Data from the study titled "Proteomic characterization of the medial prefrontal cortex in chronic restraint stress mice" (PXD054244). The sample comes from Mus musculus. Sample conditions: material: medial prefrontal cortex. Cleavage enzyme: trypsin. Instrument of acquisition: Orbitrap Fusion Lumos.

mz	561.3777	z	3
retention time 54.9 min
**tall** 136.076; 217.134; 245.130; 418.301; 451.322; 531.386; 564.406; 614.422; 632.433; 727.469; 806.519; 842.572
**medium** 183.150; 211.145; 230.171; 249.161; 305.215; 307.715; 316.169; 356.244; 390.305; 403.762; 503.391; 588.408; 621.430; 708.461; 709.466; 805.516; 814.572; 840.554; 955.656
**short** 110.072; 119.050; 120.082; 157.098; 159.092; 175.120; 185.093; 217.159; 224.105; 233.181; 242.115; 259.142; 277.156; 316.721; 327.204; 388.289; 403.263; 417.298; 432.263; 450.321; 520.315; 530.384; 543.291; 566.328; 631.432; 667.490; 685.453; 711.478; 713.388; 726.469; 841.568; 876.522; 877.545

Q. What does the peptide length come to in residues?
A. 9 residues.

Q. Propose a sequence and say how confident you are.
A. [TMTpro]-LITPIIYIK[TMTpro] - 99%

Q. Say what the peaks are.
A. 136.076 = Y immonium, 183.150 = int(PI-CO), 211.145 = int(PI), 249.161 = int(IY-CO), 277.156 = int(IY), 305.215 = intact tag, 390.305 = a_1, 418.301 = b_1, 451.322 = y_1, 503.391 = a_2, 531.386 = b_2, 564.406 = y_2, 614.422 = b_3-H2O, 632.433 = b_3, 711.478 = b_4-H2O, 727.469 = y_3, 814.572 = a_5, 840.554 = y_4, 841.568 = prec²⁺, 842.572 = b_5, 955.656 = b_6

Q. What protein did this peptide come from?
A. Glycogen synthase kinase-3 alpha (Gsk3a, Q2NL51), residues 214 to 222.

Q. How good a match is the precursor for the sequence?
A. With a calculated m/z of 561.3752, the error comes to +4.4 ppm.